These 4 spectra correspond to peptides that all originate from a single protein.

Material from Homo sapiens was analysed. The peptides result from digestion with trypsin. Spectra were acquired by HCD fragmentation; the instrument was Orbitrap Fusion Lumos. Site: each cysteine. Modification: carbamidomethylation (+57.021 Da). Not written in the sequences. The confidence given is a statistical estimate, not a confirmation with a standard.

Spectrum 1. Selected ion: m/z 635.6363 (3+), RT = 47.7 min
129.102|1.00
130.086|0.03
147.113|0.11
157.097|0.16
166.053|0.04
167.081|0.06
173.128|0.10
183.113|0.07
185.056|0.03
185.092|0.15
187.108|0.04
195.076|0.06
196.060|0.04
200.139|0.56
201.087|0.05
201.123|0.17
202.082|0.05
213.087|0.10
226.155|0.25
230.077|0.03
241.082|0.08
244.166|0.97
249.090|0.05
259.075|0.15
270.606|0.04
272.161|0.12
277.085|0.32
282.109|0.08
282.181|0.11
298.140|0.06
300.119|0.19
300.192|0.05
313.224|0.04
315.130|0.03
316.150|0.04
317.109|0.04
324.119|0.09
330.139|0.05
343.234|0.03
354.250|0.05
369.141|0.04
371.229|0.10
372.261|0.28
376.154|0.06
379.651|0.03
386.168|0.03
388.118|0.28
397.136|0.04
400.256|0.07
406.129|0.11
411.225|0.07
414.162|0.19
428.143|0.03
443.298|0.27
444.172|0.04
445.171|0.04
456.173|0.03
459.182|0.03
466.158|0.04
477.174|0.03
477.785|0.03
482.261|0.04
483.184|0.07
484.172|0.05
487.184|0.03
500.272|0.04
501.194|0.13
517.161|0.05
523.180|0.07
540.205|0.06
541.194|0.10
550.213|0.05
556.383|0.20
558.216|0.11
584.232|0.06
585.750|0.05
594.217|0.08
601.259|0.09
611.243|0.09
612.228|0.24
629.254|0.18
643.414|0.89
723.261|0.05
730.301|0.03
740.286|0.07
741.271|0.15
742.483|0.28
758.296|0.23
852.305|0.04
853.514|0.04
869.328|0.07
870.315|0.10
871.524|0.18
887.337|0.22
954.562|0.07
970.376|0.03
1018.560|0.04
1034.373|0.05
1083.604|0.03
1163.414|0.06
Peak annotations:
147.11: y1
244.17: y2
372.26: y3
443.30: y4
556.38: y5
643.41: y6
742.48: y7
871.52: y8
1018.56: y9
185.09: b2
300.12: b3
414.16: b4
501.19: b5
558.22: b6
629.25: b7
758.30: b8
887.34: b9
1034.37: b10
1163.41: b11
129.10: y1-H2O
130.09: y1-NH3
226.16: y2-H2O
354.25: y3-H2O
853.51: y8-H2O
954.56: y9-CH4SO
1083.60: y10-CH4SO
167.08: b2-H2O
282.11: b3-H2O
397.14: b4-NH3
483.18: b5-H2O
484.17: b5-NH3
540.21: b6-H2O
541.19: b6-NH3
611.24: b7-H2O
612.23: b7-NH3
740.29: b8-H2O
741.27: b8-NH3
869.33: b9-H2O
870.32: b9-NH3
970.38: b10-CH4SO
157.10: a2
386.17: a4
601.26: a7
730.30: a8
173.13: int(SL-CO)
183.11: int(SL-H2O)
187.11: int(VS)
200.14: int(AK)
201.09: int(AE)
201.12: int(SL)
202.08: int(NS)
230.08: int(DN)
249.09: int(EM[Oxidation]-CO)
259.08: int(EM[Oxidation]-H2O)
272.16: int(SLA)
277.09: int(EM[Oxidation])
282.18: int(VSL-H2O)
298.14: int(EVS-H2O)
300.19: int(VSL)
313.22: int(LAK)
316.15: int(EVS)
317.11: int(SDN)
330.14: int(NSGA)
371.23: int(VSLA)
376.15: int(M[Oxidation]EV)
388.12: int(EEM[Oxidation]-H2O)
400.26: int(SLAK)
406.13: int(EEM[Oxidation])
Possible sequences:
* PSDNSGAEEM[Oxidation]EVSLAKPK | almost certain

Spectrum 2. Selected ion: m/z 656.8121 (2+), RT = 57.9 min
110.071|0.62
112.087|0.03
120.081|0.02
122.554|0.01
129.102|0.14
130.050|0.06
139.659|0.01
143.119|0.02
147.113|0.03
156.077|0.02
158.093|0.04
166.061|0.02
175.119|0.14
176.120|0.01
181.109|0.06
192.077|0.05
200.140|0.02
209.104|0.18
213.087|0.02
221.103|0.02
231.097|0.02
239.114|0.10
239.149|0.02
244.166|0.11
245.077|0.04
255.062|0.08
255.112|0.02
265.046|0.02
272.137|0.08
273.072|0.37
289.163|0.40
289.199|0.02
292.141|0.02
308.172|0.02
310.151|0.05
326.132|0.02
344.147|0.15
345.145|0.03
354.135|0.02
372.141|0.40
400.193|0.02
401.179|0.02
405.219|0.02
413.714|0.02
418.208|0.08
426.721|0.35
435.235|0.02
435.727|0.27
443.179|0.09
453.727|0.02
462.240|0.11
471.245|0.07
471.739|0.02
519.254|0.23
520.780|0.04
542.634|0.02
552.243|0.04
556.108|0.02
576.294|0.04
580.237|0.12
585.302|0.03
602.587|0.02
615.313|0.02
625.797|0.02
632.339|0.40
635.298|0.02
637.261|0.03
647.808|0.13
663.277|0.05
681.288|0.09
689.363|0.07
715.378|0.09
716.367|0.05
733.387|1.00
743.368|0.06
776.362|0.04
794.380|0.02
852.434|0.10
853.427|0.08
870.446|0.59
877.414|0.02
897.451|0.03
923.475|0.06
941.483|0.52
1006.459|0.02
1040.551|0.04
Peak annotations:
175.12: y1
289.16: y2
418.21: y3
519.25: y4
632.34: y5
733.39: y6
870.45: y7
435.73: y7^2+
941.48: y8
471.25: y8^2+
1040.55: y9
520.78: y9^2+
585.30: y10^2+
273.07: b2
372.14: b3
443.18: b4
580.24: b5
681.29: b6
158.09: y1-NH3
272.14: y2-NH3
400.19: y3-H2O
401.18: y3-NH3
615.31: y5-NH3
715.38: y6-H2O
852.43: y7-H2O
853.43: y7-NH3
426.72: y7-H2O^2+
923.48: y8-H2O
462.24: y8-H2O^2+
576.29: y10-H2O^2+
255.06: b2-H2O
663.28: b6-H2O
776.36: b7-H2O
877.41: b8-H2O
1006.46: b9-H2O
245.08: a2
344.15: a3
552.24: a5
647.81: precursor-H2O^2+
181.11: int(AH-CO)
209.10: int(AH)
213.09: int(TE-H2O)
221.10: int(HT-H2O)
231.10: int(TE)
239.11: int(HT)
292.14: int(AHT-H2O)
308.17: int(VAH)
310.15: int(AHT)
110.07: Imm-H
112.09: Imm-R-NH3
176.12: y1 13C
Possible sequences:
* [Formyl]-DEVAHTLTENR | highly likely

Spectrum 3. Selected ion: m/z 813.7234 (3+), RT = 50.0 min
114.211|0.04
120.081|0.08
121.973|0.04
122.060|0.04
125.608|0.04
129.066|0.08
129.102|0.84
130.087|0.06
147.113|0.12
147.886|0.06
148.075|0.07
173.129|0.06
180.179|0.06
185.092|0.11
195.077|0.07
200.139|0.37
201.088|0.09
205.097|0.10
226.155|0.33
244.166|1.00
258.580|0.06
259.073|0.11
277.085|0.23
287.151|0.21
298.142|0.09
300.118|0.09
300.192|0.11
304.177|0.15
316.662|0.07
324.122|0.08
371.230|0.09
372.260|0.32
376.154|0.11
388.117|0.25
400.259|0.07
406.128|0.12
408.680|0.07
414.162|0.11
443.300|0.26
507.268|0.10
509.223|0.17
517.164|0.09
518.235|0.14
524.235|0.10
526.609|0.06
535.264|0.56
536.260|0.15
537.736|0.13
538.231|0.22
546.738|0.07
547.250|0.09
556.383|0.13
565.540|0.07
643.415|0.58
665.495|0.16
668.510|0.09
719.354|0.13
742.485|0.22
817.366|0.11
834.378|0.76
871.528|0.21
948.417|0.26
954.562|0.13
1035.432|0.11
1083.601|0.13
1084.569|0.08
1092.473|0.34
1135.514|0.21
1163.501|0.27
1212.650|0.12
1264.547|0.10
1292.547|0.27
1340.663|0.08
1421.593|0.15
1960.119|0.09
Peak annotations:
147.11: y1
244.17: y2
372.26: y3
443.30: y4
556.38: y5
643.42: y6
742.49: y7
871.53: y8
304.18: b2
535.26: b5
316.66: b6^2+
719.35: b7
834.38: b8
948.42: b9
518.24: b10^2+
1092.47: b11
546.74: b11^2+
1163.50: b12
1292.55: b13
1421.59: b14
129.10: y1-H2O
130.09: y1-NH3
226.16: y2-H2O
954.56: y9-CH4SO
1083.60: y10-CH4SO
1212.65: y11-CH4SO
287.15: b2-NH3
408.68: b8-H2O^2+
509.22: b10-H2O^2+
537.74: b11-H2O^2+
538.23: b11-NH3^2+
507.27: a5
1135.51: a12
129.07: int(GA)
185.09: int(SP)
200.14: int(AK)
201.09: int(AE)
259.07: int(EM[Oxidation]-H2O)
277.09: int(EM[Oxidation])
300.12: int(PSD)
300.19: int(VSL)
371.23: int(VSLA)
376.15: int(M[Oxidation]EV)
388.12: int(EEM[Oxidation]-H2O)
400.26: int(SLAK)
406.13: int(EEM[Oxidation])
414.16: int(PSDN)
120.08: Imm-F
Possible sequences:
* FRSGSPSDNSGAEEM[Oxidation]EVSLAKPK | almost certain

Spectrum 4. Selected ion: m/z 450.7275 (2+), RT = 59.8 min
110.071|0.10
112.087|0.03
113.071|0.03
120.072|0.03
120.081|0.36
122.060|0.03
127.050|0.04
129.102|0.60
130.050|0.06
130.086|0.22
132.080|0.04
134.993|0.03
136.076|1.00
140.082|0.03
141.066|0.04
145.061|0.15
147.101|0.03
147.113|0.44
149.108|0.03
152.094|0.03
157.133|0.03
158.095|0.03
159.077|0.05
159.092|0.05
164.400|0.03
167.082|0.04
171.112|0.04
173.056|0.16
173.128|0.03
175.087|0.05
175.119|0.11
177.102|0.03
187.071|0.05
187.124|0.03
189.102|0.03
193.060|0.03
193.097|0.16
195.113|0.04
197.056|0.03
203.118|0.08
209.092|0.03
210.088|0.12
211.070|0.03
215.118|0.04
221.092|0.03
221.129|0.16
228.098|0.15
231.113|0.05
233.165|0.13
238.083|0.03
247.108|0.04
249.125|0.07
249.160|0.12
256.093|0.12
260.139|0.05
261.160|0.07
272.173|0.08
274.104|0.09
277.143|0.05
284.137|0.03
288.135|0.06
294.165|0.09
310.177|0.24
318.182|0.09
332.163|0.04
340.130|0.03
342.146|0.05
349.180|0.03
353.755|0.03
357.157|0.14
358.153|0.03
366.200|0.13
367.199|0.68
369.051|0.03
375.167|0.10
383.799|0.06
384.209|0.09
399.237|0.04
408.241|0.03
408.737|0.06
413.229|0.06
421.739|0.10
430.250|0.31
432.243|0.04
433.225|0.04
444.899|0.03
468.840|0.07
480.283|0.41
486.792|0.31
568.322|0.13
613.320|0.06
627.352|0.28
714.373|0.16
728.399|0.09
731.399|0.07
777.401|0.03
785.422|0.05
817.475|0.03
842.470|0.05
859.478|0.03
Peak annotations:
147.11: y1
310.18: y2
367.20: y3
480.28: y4
627.35: y5
728.40: y6
785.42: y7
173.06: b2
274.10: b3
129.10: y1-H2O
130.09: y1-NH3
384.21: y7-H2O^2+
256.09: b3-H2O
145.06: a2
141.07: int(GT-H2O)
159.08: int(GT)
171.11: int(IG)
193.10: int(GY-CO)
221.09: int(GY)
221.13: int(TF-CO)
231.11: int(TF-H2O)
233.17: int(FI-CO)
249.13: int(TF)
261.16: int(FI)
318.18: int(FIG)
120.08: Imm-F
136.08: Imm-Y
Possible sequences:
* DGTFIGYK | almost certain

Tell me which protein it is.
RAC-alpha serine/threonine-protein kinase (AKT1, P31749).

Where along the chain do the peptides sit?
DGTFIGYK (32-39), FRSGSPSDNSGAEEMEVSLAKPK (120-142), PSDNSGAEEMEVSLAKPK (125-142), DEVAHTLTENR (190-200).

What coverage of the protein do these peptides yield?
42 of 480 residues (9%).